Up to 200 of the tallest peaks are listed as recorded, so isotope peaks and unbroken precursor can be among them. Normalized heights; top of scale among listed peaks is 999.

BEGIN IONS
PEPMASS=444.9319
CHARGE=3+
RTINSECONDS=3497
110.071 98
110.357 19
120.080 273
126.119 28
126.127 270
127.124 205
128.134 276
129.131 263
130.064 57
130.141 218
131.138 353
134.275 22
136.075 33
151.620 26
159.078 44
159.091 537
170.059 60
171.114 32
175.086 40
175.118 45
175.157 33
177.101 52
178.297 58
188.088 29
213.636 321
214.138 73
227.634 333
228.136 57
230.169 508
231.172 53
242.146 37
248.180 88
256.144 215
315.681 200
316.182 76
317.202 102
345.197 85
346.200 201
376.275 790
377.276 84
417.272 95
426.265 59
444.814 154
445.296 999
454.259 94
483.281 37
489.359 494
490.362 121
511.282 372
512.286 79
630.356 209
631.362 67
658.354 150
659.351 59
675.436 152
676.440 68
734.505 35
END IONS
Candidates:
1. [+229.1629]-SHGFWLK[+229.1629]	0.98
PTMs: a TMT 6/10/11-plex tag on the N-terminus and a TMT 6/10/11-plex tag on K7; Formula: C59[13C]8H99N13[15N]2O13; Calculated monoisotopic mass: 1331.7756 Da; Precursor error: -1.3 ppm; Matched intensity: 69%; Bonds covered: 6 of 6; Neutral mass: 1331.774 Da; Order taken from the database: none
Fragment assignments: Imm-H at 110.071; Imm-F at 120.080; tag reporter at 126.119; tag reporter at 126.127; tag reporter at 127.124; tag reporter at 128.134; tag reporter at 129.131; tag reporter at 130.141; tag reporter at 131.138; Imm-W at 159.091; b2++ at 227.634; b2++ isotope at 228.136; whole tag at 230.169; whole tag isotope at 231.172; b3++ at 256.144; b1 at 317.202; y1 at 376.275; y1 isotope at 377.276; a2 at 426.265; b2 at 454.259; y2 at 489.359; y2 isotope at 490.362; b3 at 511.282; b3 isotope at 512.286; a4 at 630.356; a4 isotope at 631.362; b4 at 658.354; b4 isotope at 659.351; y3 at 675.436; y3 isotope at 676.440

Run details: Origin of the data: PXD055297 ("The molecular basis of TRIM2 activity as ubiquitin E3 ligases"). Species listed for the study: Homo sapiens and Mus musculus. Experimental condition: method: TMT isobaric labelling, high pH reversed-phase fractionation, nanoLC-MS/MS DDA; fraction: fraction 7. Protease for the digest: trypsin. Precursors were fragmented using HCD.